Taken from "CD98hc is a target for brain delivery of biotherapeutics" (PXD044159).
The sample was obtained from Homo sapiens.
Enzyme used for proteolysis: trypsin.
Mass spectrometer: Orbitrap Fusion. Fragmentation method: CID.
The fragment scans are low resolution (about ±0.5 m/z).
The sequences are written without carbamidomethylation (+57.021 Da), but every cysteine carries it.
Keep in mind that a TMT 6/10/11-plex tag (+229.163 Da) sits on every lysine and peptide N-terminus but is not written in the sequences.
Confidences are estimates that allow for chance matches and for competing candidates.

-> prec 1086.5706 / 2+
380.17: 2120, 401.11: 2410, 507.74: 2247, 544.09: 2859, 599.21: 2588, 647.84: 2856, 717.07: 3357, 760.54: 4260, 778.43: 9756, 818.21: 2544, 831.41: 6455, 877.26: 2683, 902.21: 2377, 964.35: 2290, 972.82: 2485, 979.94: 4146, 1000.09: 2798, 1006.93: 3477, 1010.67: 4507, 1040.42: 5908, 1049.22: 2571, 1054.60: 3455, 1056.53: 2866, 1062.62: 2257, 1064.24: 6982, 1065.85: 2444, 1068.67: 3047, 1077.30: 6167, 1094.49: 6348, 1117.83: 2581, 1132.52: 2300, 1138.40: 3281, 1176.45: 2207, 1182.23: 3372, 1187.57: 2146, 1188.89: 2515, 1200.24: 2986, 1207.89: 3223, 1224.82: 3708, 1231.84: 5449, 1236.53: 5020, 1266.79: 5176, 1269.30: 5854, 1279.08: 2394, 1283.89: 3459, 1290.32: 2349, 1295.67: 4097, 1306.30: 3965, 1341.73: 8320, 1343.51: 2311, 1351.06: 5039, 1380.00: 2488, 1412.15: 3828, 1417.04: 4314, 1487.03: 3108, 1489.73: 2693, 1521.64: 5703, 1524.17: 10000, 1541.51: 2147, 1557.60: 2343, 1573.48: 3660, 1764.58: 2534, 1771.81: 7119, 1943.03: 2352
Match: GNTLYVYGEDMTPTLLR
Confidence: highly likely, 90%
Monoisotopic mass: 2171.1135 Da | Bonds covered: 7 of 16 | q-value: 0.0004 | Taxon: Homo sapiens | Measured neutral mass: 2171.127 Da | Residues whose order the peaks leave open: G1-N2, T3-L4, G8-D10, M11-T12, P13-R17
Assigned peaks:
380.17: 2120 <unknown>, 401.11: 2410 <b2 or y3>, 507.74: 2247 <unknown>, 544.09: 2859 <unknown>, 599.21: 2588 <y5>, 647.84: 2856 <unknown>, 717.07: 3357 <unknown>, 760.54: 4260 <unknown>, 778.43: 9756 <b5>, 818.21: 2544 <unknown>, 831.41: 6455 <y7>, 877.26: 2683 <b6>, 902.21: 2377 <unknown>, 964.35: 2290 <unknown>, 972.82: 2485 <unknown>, 979.94: 4146 <unknown>, 1000.09: 2798 <unknown>, 1006.93: 3477 <unknown>, 1010.67: 4507 <unknown>, 1040.42: 5908 <b7>, 1049.22: 2571 <unknown>, 1054.60: 3455 <unknown>, 1056.53: 2866 <unknown>, 1062.62: 2257 <unknown>, 1064.24: 6982 <unknown>, 1065.85: 2444 <unknown>, 1068.67: 3047 <unknown>, 1077.30: 6167 <precursor-H2O++>, 1094.49: 6348 <unknown>, 1117.83: 2581 <unknown>, 1132.52: 2300 <y10>, 1138.40: 3281 <unknown>, 1176.45: 2207 <unknown>, 1182.23: 3372 <unknown>, 1187.57: 2146 <unknown>, 1188.89: 2515 <unknown>, 1200.24: 2986 <unknown>, 1207.89: 3223 <unknown>, 1224.82: 3708 <unknown>, 1231.84: 5449 <unknown>, 1236.53: 5020 <unknown>, 1266.79: 5176 <unknown>, 1269.30: 5854 <unknown>, 1279.08: 2394 <unknown>, 1283.89: 3459 <unknown>, 1290.32: 2349 <unknown>, 1295.67: 4097 <y11>, 1306.30: 3965 <unknown>, 1341.73: 8320 <b10>, 1343.51: 2311 <unknown>, 1351.06: 5039 <unknown>, 1380.00: 2488 <unknown>, 1412.15: 3828 <unknown>, 1417.04: 4314 <unknown>, 1487.03: 3108 <unknown>, 1489.73: 2693 <unknown>, 1521.64: 5703 <unknown>, 1524.17: 10000 <unknown>, 1541.51: 2147 <unknown>, 1557.60: 2343 <y13>, 1573.48: 3660 <b12>, 1764.58: 2534 <unknown>, 1771.81: 7119 <y15>, 1943.03: 2352 <unknown>